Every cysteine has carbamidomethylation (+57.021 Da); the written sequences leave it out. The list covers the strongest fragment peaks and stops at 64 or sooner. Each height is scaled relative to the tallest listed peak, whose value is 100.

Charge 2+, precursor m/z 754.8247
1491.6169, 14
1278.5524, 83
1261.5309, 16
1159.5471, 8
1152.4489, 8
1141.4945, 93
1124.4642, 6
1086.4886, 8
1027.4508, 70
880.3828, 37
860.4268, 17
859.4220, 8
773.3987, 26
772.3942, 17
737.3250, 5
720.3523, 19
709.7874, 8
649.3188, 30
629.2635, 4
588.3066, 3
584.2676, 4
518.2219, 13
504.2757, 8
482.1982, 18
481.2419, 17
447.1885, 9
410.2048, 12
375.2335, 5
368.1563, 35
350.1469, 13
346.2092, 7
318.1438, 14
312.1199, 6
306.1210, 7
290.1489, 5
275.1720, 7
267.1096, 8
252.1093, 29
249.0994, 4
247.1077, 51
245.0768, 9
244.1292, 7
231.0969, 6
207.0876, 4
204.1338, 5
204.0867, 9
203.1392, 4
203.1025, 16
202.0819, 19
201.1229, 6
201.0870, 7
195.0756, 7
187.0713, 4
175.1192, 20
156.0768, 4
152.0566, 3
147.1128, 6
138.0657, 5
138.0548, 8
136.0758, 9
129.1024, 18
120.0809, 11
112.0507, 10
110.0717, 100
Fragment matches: y1 +R at 175.1192 | y3 +TV at 375.2335 | y4 +E at 504.2757 | y6 +SE at 720.3523 | y7 +C at 880.3828 | y8 +F at 1027.4508 | y9 +N at 1141.4945 | y10 +H at 1278.5524 | b2 +TE at 231.0969 | b3 +H at 368.1563 | b4 +N at 482.1982 | b5 +F at 629.2635 | y9-NH3 at 1124.4642 | y10-NH3 at 1261.5309 | b3-H2O at 350.1469 | a2 at 203.1025 | internal TV at 201.1229 | internal EH-H2O at 249.0994 | internal HN at 252.1093 | internal EH at 267.1096 | immonium H at 110.0717 | immonium F at 120.0809
Peptide: TEHNFCSEETVR (99%)
Formula: C61H93N19O24S
Calculated mass: 1507.6362 Da
Intensity explained: 58%
Backbone bonds with an ion: 8 of 11
Source protein: Inactive pancreatic lipase-related protein 1 (Pnliprp1, Q5BKQ4)
Species: Mus musculus
Measured neutral mass: 1507.635 Da
Stretches of unproven order: T1-E2, S7-E8, T10-V11

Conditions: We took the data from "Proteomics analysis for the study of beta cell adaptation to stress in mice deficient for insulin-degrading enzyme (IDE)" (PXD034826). Sample: Mus musculus. Sample conditions: strain: NOD; material: pancreatic islets. Enzyme used for proteolysis: trypsin. Instrument of acquisition: timsTOF. Fragment m/z values are singly charged equivalents where a charge could be assigned, and as recorded otherwise.